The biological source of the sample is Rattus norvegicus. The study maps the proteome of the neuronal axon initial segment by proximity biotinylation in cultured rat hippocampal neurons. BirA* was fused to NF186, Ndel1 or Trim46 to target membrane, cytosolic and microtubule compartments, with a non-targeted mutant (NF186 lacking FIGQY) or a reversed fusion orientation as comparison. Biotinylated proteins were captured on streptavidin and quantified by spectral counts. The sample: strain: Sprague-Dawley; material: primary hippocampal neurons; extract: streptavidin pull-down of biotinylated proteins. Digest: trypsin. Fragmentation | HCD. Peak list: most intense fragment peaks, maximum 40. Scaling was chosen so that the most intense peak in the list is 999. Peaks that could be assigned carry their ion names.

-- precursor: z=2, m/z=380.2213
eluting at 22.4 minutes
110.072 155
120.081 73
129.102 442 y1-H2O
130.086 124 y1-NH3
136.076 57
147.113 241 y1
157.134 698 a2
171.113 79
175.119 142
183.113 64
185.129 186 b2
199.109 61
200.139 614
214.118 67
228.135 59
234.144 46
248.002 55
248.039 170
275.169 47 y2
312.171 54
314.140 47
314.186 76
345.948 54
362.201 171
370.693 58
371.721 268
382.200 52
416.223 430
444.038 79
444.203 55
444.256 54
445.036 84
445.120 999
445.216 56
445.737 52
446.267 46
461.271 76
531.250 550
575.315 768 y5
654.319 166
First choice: IASNVQK
Estimated confidence: 50%
Next best: AINSVQK (10%)
The fragments do not clearly separate these candidates.
Precursor neutral mass: 758.428 Da